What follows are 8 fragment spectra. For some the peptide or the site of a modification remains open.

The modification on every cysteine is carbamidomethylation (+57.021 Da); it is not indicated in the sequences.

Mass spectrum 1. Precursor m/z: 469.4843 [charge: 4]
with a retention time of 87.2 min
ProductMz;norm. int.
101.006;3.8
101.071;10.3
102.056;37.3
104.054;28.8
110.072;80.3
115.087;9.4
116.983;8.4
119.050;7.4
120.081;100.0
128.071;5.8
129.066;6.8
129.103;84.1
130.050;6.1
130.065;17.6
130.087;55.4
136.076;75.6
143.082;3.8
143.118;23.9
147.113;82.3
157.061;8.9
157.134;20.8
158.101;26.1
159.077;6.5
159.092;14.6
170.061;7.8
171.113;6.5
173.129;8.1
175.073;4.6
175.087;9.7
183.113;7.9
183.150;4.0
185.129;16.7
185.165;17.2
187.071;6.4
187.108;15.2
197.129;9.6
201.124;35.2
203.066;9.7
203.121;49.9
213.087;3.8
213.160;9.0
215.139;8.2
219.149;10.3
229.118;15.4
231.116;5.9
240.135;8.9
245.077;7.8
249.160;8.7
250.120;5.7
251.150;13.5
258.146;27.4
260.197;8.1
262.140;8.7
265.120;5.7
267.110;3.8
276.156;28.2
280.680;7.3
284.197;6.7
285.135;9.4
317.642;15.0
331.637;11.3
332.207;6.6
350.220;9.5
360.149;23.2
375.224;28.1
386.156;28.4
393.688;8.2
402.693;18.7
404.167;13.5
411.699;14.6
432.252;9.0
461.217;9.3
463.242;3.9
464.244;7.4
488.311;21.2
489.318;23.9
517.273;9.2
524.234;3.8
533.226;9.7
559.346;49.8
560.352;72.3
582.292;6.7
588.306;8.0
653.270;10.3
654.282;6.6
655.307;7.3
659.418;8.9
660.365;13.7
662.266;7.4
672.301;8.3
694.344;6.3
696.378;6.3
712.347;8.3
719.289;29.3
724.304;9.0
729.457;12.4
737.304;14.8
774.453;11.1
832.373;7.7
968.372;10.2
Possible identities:
#1 MVEEGHFAAEDVASRVK [0.90]
PTMs: none
Share of listed intensity explained: 40%
Bonds covered: 6 of 16
Protein: Spectrin alpha chain, erythrocytic 1 (SPTA1, P02549)
Residues: 859-875
Neutral mass: 1873.908 Da
Annotation: y1 at 147.11; y4 at 489.32; y5 at 560.35; y5++ at 280.68; y6 at 659.42; y7 at 774.45; b2 at 231.12; y1-H2O at 129.10; y1-NH3 at 130.09; y11-NH3++ at 588.31; a2 at 203.12; internal VAS-H2O at 240.14; internal VAS at 258.15; E immonium at 102.06; M immonium at 104.05; H immonium at 110.07; F immonium at 120.08

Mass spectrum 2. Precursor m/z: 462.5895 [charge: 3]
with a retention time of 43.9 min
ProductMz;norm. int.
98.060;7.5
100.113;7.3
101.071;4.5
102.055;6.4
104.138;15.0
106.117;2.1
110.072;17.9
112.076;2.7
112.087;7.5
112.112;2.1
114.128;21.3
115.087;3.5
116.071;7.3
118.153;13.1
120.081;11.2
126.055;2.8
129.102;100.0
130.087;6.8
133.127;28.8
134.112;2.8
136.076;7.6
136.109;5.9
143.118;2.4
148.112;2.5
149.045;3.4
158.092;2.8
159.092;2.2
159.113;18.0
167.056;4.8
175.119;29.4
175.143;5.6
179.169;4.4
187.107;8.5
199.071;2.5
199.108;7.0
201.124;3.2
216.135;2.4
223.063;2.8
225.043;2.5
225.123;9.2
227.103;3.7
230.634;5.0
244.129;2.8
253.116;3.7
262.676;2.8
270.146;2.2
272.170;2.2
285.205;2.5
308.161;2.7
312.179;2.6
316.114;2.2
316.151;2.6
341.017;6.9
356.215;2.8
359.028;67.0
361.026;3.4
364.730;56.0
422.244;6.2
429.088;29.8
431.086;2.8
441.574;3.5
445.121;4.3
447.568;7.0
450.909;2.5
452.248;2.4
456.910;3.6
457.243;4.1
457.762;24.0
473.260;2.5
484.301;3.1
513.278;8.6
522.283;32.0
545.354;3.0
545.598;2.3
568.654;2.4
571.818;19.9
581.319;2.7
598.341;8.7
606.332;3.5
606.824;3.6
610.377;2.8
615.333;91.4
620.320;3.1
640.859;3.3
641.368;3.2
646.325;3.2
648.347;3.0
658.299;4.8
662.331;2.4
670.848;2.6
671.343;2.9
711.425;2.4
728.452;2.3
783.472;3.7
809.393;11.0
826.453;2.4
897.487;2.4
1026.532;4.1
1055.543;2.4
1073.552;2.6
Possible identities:
#1 (carb)-LSVEADINGLRR [0.99]
PTMs: carbamylation on the N-terminus
Share of listed intensity explained: 52%
Bonds covered: 8 of 11
Protein: Keratin, type I cytoskeletal 17 (KRT17, Q04695)
Residues: 181-192
Neutral mass: 1384.747 Da
Annotation: y1 at 175.12; y6 at 728.45; y6++ at 364.73; y7++ at 422.24; y8++ at 457.76; y9++ at 522.28; y10++ at 571.82; y11++ at 615.33; b2 at 244.13; b6 at 658.30; b10 at 1055.54; y1-NH3 at 158.09; y4-NH3 at 484.30; y5-NH3 at 598.34; y6-NH3 at 711.43; y6-NH3++ at 356.22; y7-NH3 at 826.45; y8-NH3 at 897.49; y9-NH3 at 1026.53; y9-H2O++ at 513.28; y11-NH3++ at 606.82; a1 at 129.10; a2 at 216.14; precursor-NH3+++ at 456.91; internal SV-CO at 159.11; internal SV at 187.11; internal EAD at 316.11; internal SVE at 316.15; E immonium at 102.06; R-NH3 immonium at 112.09; precursor-NH3+++ isotope at 457.24

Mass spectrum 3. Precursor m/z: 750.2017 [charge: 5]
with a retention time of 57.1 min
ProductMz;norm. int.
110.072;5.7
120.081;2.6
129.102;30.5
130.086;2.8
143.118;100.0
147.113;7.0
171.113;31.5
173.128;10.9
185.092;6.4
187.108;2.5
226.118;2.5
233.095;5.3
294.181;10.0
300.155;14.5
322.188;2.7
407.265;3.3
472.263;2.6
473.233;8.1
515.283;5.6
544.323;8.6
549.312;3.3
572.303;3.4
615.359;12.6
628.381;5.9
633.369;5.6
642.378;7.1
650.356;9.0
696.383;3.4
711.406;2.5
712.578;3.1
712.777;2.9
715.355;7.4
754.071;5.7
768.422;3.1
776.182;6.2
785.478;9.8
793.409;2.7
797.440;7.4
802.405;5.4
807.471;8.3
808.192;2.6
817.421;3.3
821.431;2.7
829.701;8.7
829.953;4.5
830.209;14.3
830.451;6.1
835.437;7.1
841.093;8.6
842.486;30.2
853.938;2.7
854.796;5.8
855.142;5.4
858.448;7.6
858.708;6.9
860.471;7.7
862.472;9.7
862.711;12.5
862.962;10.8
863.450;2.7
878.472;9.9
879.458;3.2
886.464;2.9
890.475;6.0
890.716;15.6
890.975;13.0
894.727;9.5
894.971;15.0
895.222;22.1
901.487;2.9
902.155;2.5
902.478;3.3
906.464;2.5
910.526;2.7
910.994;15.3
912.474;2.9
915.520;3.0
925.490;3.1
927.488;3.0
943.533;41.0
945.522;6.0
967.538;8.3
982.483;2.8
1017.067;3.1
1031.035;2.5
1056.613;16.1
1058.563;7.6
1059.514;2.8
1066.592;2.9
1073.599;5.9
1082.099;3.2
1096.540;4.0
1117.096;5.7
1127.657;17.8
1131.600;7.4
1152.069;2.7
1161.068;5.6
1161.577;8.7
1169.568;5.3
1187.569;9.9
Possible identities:
#1 GIEMSEVRLNLDKMMEQKSTAVKALTGGIAHLFK at M+1 [0.90]
PTMs: none
Share of listed intensity explained: 46%
Bonds covered: 14 of 33
Protein: Dihydrolipoyl dehydrogenase, mitochondrial (DLD, P09622)
Residues: 110-143
Neutral mass: 3745.972 Da (M+1 peak)
Annotation: y1 at 147.11; y2 at 294.18; y3 at 407.27; y4 at 544.32; y5 at 615.36; y8 at 842.49; y9 at 943.53; y10 at 1056.61; y11 at 1127.66; y12++ at 628.38; y16++ at 807.47; b2 at 171.11; b3 at 300.16; b20++ at 1161.07; y1-H2O at 129.10; y1-NH3 at 130.09; b20-H2O++ at 1152.07; b21-H2O++ at 1187.57; a2 at 143.12; internal IAH at 322.19; internal EQKS at 473.23; H immonium at 110.07; F immonium at 120.08; b20++ isotope at 1161.58

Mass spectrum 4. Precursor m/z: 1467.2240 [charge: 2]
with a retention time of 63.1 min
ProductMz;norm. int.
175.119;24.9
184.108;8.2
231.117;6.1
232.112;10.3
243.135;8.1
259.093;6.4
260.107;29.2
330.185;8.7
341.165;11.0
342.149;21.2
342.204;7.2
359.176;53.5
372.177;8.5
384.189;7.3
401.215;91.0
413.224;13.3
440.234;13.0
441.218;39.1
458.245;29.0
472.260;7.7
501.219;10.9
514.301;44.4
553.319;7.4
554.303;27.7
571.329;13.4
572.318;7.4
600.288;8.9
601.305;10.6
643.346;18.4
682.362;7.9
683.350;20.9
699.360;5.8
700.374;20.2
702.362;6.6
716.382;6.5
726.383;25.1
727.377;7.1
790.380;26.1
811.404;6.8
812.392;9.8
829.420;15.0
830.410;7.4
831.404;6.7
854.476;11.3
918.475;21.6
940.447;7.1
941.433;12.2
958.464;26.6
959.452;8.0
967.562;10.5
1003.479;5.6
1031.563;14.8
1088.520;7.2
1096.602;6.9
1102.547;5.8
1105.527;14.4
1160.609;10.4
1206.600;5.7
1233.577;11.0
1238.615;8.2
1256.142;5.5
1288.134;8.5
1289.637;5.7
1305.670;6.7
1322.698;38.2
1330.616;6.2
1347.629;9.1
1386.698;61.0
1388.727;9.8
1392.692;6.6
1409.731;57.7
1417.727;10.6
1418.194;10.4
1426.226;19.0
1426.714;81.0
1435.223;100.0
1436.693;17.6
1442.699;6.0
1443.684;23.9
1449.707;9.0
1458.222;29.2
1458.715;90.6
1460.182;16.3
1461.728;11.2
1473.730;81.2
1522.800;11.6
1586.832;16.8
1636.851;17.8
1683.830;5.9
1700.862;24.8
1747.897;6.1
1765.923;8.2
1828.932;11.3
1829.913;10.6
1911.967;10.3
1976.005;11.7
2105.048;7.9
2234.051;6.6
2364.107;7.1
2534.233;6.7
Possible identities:
#1 QMVVLEEEFQNISPEELKM(ox)ELPER [0.99]
PTMs: oxidation on M19
Share of listed intensity explained: 79%
Bonds covered: 21 of 23
Protein: Glia maturation factor gamma (GMFG, O60234)
Residues: 41-64
Neutral mass: 2932.433 Da
Annotation: y1 at 175.12; y3 at 401.22; y4 at 514.30; y5 at 643.35; y6 at 790.38; y7 at 918.48; y8 at 1031.56; y9 at 1160.61; y10 at 1289.64; y11 at 1386.70; y12 at 1473.73; y13 at 1586.83; y14 at 1700.86; y15 at 1828.93; y16 at 1976.01; y17 at 2105.05; y18 at 2234.05; y20++ at 1238.62; y21++ at 1288.13; b2 at 260.11; b3 at 359.18; b4 at 458.25; b5 at 571.33; b6 at 700.37; b7 at 829.42; b8 at 958.46; b9 at 1105.53; b10 at 1233.58; b11 at 1347.63; y3-NH3 at 384.19; y6-CH4SO at 726.38; y7-CH4SO at 854.48; y8-CH4SO at 967.56; y9-CH4SO at 1096.60; y11-CH4SO at 1322.70; y12-CH4SO at 1409.73; y14-CH4SO at 1636.85; y14-NH3 at 1683.83; y20-CH4SO++ at 1206.60; y21-CH4SO++ at 1256.14; b3-H2O at 341.17; b3-NH3 at 342.15; b4-H2O at 440.23; b4-NH3 at 441.22; b5-H2O at 553.32; b5-NH3 at 554.30; b6-H2O at 682.36; b6-NH3 at 683.35; b7-H2O at 811.40; b7-NH3 at 812.39; b8-H2O at 940.45; b8-NH3 at 941.43; b11-NH3 at 1330.62; b12-H2O at 1442.70; b12-NH3 at 1443.68; a2 at 232.11; precursor-CH4SO++ at 1435.22; precursor-H2O++ at 1458.22; precursor-NH3++ at 1458.72; internal MV at 231.12; internal LE at 243.14; internal EE at 259.09; internal MVV at 330.19; internal VLE at 342.20; internal LEE at 372.18; internal LEEE at 501.22

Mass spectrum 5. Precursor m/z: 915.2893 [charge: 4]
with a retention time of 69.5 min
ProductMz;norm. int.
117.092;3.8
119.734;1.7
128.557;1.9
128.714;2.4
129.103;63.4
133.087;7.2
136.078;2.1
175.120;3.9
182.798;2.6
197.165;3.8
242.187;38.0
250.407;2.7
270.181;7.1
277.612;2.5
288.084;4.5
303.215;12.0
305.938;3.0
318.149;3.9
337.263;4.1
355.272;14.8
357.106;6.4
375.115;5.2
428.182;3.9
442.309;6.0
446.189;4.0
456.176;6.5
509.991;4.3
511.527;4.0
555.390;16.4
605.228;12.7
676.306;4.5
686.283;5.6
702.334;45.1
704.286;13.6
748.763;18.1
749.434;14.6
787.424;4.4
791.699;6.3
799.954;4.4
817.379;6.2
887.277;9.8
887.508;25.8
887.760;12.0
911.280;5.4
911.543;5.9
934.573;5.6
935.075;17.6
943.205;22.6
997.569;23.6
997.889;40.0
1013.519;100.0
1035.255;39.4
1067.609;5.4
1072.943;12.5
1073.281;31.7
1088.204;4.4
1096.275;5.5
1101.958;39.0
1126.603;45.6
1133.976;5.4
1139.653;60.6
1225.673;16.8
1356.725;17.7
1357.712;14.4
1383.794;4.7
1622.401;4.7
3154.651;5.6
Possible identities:
#1 LKLSILYPATTGRNFDEILRVVISLQLTAEKR [0.90]
PTMs: none
Share of listed intensity explained: 37%
Bonds covered: 10 of 31
Protein: Peroxiredoxin-6 (PRDX6, P30041)
Residues: 143-174
Neutral mass: 3657.128 Da
Annotation: y1 at 175.12; y2 at 303.22; y16++ at 934.57; y19+++ at 748.76; y25+++ at 943.21; y26+++ at 997.57; y27+++ at 1035.26; y28+++ at 1072.94; y29+++ at 1101.96; y30+++ at 1139.65; b2 at 242.19; b3 at 355.27; b4 at 442.31; b5 at 555.39; b3-H2O at 337.26; Y immonium at 136.08; y28+++ isotope at 1073.28

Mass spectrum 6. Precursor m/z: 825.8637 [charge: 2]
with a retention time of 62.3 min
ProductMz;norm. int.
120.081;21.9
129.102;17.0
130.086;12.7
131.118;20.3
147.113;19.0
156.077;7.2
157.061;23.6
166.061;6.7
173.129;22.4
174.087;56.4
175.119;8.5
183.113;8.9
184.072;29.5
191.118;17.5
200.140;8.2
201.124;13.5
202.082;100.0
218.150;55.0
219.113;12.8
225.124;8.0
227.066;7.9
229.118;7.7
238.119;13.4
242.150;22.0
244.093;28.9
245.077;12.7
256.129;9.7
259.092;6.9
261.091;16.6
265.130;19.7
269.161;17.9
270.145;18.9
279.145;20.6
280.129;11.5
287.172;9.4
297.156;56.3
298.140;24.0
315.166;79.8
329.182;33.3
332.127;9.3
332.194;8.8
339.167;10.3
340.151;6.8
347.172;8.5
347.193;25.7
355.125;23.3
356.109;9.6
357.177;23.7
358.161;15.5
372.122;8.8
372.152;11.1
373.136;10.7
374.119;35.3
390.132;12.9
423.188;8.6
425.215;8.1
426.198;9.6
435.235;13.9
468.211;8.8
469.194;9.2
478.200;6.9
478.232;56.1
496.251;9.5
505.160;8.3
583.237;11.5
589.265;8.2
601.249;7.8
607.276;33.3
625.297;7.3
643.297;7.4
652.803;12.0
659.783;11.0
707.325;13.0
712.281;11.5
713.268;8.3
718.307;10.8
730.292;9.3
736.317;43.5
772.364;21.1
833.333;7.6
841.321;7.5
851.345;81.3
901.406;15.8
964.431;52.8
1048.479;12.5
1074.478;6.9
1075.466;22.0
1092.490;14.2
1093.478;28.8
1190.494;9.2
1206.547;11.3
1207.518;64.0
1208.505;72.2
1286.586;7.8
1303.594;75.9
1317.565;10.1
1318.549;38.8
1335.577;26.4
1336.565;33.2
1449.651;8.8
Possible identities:
#1 NSLQDQLDEEMEAK at M+1 [0.65]
#2 NSLQ(deam)DQLDEEMEAK [0.25]
#3 other [0.10]
Either deamidation, or the instrument picked a heavier isotope.
Protein: Myosin-11 (MYH11, P35749)
Residues: 1346-1359
Neutral mass: 1649.713 Da (M+1 peak)
Annotation, assuming the first: y1 at 147.11; y2 at 218.15; y3 at 347.19; y4 at 478.23; y5 at 607.28; y6 at 736.32; y7 at 851.35; y8 at 964.43; y9 at 1092.49; y10 at 1207.52; y11 at 1335.58; b2 at 202.08; b3 at 315.17; y1-H2O at 129.10; y1-NH3 at 130.09; y2-H2O at 200.14; y2-NH3 at 201.12; y3-H2O at 329.18; y5-H2O at 589.27; y6-H2O at 718.31; y7-H2O at 833.33; y9-H2O at 1074.48; y9-NH3 at 1075.47; y10-NH3 at 1190.49; y11-H2O at 1317.57; y11-NH3 at 1318.55; y11-NH3++ at 659.78; b2-H2O at 184.07; b3-H2O at 297.16; b3-NH3 at 298.14; b4-H2O at 425.22; b4-NH3 at 426.20; a2 at 174.09; a3 at 287.17; internal DE-H2O at 227.07; internal LD at 229.12; internal LQ at 242.15; internal QD at 244.09; internal DE at 245.08; internal EE at 259.09; internal EM at 261.09; internal MEA at 332.13; internal LDE-H2O at 340.15; internal DEE-H2O at 356.11; internal LQD at 357.18; internal LDE at 358.16; internal EEM-H2O at 372.12; internal QDQ at 372.15; internal DEE at 374.12; internal EEM at 390.13; internal DEEM at 505.16

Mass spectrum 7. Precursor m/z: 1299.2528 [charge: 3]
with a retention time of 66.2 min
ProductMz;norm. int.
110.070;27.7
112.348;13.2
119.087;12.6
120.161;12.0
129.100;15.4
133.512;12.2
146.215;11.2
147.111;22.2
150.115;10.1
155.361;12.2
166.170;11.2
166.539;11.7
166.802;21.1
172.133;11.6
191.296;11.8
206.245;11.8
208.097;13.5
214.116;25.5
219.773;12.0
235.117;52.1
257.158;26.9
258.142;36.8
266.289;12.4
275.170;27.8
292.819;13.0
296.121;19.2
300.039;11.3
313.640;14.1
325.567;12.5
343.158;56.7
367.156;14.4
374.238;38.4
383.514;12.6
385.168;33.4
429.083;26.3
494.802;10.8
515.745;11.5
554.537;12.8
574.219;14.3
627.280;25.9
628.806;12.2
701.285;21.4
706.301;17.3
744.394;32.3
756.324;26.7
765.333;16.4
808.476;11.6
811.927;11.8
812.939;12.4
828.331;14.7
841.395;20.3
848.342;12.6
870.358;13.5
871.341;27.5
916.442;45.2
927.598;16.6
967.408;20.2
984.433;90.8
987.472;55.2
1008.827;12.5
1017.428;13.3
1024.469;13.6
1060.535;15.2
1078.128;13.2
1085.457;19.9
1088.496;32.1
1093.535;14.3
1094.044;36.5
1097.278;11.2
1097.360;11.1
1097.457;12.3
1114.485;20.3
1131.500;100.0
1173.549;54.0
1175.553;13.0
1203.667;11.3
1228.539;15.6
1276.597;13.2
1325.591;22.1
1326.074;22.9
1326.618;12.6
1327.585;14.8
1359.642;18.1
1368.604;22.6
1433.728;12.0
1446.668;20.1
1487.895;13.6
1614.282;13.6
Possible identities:
#1 (carb)-AVEFHEDLFPDTAGCVPATDPHSWWAGDNQQVQK [0.90]
PTMs: carbamylation on the N-terminus
Share of listed intensity explained: 52%
Bonds covered: 17 of 33
Protein: Coronin-7 (CORO7, P57737)
Residues: 349-382
Neutral mass: 3894.737 Da
Annotation: y1 at 147.11; y2 at 275.17; y3 at 374.24; y6 at 744.39; y8 at 916.44; y9 at 987.47; y10 at 1173.55; y11 at 1359.64; y12 at 1446.67; b2 at 214.12; b3 at 343.16; b5 at 627.28; b6 at 756.32; b7 at 871.34; b8 at 984.43; b9 at 1131.50; b10 at 1228.54; y1-H2O at 129.10; y2-H2O at 257.16; y2-NH3 at 258.14; y7-H2O at 841.40; y18-NH3++ at 1024.47; y24-NH3++ at 1326.07; b11-H2O at 1325.59; internal PH at 235.12; internal PDTA at 385.17; H immonium at 110.07

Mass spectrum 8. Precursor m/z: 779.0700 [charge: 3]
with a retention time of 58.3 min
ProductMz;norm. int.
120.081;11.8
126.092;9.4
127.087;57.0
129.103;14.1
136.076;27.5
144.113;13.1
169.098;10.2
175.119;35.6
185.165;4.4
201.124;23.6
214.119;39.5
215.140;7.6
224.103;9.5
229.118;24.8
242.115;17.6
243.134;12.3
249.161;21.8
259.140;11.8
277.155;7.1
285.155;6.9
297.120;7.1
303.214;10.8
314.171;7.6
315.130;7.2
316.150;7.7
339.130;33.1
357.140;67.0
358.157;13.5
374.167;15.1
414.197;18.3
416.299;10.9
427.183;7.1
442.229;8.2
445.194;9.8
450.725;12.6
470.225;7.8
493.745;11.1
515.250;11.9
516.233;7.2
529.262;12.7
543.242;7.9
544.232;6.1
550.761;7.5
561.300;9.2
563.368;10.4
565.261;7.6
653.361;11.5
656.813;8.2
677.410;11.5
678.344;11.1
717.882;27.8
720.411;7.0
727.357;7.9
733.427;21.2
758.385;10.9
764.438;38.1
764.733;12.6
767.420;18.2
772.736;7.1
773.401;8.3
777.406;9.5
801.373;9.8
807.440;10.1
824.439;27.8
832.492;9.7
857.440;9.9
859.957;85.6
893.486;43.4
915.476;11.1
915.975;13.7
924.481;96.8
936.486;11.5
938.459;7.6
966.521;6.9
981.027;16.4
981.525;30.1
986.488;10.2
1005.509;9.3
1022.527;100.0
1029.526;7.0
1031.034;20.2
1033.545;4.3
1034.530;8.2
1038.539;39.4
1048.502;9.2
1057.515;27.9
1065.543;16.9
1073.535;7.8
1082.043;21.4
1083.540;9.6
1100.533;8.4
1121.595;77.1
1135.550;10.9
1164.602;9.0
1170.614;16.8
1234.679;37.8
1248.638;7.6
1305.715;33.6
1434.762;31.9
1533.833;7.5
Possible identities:
#1 (carb)-KSDLEANVEALVEESSFLRR [0.90]
PTMs: carbamylation on the N-terminus
Share of listed intensity explained: 16%
Bonds covered: 7 of 19
Protein: Keratin, type II cuticular Hb5 (KRT85, P78386)
Residues: 239-258
Neutral mass: 2334.188 Da
Annotation: y1 at 175.12; y17++ at 981.53; b2 at 259.14; b3 at 374.17; b7 at 801.37; b8++ at 450.73; b9++ at 515.25; b10 at 1100.53; b10++ at 550.76; y8-H2O at 1005.51; y16-H2O++ at 915.98; y19-H2O++ at 1073.54; b2-NH3 at 242.12; b3-NH3 at 357.14; b4-NH3 at 470.23; a1 at 144.11; precursor-NH3+++ at 773.40; F immonium at 120.08

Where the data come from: Derived from Homo sapiens. The proteins were cleaved with trypsin. The experiment used HCD for fragmentation.